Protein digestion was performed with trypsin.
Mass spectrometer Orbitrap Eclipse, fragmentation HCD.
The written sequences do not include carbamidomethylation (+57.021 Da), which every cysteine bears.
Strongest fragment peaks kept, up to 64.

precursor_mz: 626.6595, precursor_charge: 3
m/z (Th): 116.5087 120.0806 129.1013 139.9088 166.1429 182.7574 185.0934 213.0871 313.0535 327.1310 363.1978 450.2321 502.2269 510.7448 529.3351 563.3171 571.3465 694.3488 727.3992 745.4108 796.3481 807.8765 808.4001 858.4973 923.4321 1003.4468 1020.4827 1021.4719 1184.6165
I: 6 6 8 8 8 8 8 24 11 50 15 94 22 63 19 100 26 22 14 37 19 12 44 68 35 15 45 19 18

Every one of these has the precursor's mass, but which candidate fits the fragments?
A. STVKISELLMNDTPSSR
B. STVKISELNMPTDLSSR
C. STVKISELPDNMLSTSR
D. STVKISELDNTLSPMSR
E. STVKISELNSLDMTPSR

Option C, STVKISELPDNMLSTSR.

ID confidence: 99%
Annotated peaks: int(PD-CO) 185.0934 | int(PD) 213.0871 | int(PDN) 327.1310 | y3 363.1978 | y4 450.2321 | y9-NH3++ 502.2269 | y9++ 510.7448 | b5 529.3351 | y5 563.3171 | y6 694.3488 | b7-H2O 727.3992 | b7 745.4108 | y7 808.4001 | b8 858.4973 | y8 923.4321 | y9-NH3 1003.4468 | y9 1020.4827 | b11 1184.6165